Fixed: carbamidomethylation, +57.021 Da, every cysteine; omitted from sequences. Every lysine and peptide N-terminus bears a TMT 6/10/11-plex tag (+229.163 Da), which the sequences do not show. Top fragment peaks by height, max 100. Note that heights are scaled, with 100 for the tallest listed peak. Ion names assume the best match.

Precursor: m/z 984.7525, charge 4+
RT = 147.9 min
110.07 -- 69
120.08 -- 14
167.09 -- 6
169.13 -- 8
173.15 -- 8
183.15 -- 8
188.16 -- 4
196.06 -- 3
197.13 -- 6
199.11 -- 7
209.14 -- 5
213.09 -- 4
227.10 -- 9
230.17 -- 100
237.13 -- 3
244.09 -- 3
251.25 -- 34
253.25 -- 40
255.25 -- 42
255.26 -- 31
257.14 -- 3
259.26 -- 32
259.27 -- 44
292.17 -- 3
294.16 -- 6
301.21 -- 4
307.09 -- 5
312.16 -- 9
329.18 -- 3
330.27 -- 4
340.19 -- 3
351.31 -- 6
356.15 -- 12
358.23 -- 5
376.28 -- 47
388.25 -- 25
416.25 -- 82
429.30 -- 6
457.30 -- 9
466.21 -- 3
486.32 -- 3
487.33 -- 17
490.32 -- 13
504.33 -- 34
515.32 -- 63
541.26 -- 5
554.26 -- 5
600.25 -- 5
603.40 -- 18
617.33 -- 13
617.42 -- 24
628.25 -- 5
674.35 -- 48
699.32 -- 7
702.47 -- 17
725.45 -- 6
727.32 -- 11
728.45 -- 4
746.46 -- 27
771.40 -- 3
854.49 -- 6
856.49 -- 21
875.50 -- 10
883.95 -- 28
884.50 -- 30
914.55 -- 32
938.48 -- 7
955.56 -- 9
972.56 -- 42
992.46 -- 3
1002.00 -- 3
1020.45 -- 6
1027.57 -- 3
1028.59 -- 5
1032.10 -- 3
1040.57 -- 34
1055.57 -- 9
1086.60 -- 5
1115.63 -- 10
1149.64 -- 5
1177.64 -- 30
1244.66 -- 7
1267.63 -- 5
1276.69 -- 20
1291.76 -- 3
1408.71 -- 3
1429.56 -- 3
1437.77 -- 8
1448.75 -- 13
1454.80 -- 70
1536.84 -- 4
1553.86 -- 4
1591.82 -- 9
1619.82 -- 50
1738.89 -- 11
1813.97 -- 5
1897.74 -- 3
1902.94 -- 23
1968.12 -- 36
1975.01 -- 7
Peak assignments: 376.28: y(1) +K, 504.33: y(2) +Q, 617.42: y(3) +L, 746.46: y(4) +E, 875.50: y(5) +E, 972.56: y(6) +P, 1086.60: y(7) +N, 301.21: b(1) +A, 358.23: b(2) +G, 457.30: b(3) +V, 617.33: b(4) +C, 674.35: b(5) +G, 771.40: b(6) +P, 1040.57: b(9) +IVG, 1177.64: b(10) +H, 1276.69: b(11) +V, 1448.75: b(13) +GD, 1619.82: b(15) +GN, 883.95: b(16)^2 +F, 1002.00: b(18)^2 +HV, 486.32: y(2)-H2O, 728.45: y(4)-H2O, 429.30: a(3), 1149.64: a(10), 1591.82: a(15), 294.16: internal VGH, 312.16: internal PVD, 356.15: internal PEE, 554.26: internal PVDQN, 110.07: immonium H, 120.08: immonium F, 230.17: tag ion
Top hit: AGVCGPIVGHVGDGNFHVFFPVDQNNPEELQK
How sure: 0.99
Close rivals: none found
Modifications: only the fixed ones
Monoisotopic mass: 3934.9830 Da
Mass error: -0.5 ppm
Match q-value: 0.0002
Taxon: Mytilus galloprovincialis
Stretches of unproven order: I7-G9, G12-D13, G14-N15, H17-V18, F19-N25

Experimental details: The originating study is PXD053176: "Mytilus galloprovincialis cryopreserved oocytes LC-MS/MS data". Sample species: Mytilus galloprovincialis. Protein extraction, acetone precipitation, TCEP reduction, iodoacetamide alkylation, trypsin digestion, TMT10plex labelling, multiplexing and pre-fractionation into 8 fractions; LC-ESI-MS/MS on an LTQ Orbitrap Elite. Sample details: material: oocytes; multiplexed conditions: seawater control, DMSO 1.5 M, ethylene glycol 1.5 M, each cryoprotectant with flash freezing or monitored slow freezing; fraction: 5. Digest: trypsin. These spectra were measured on LTQ Orbitrap Elite.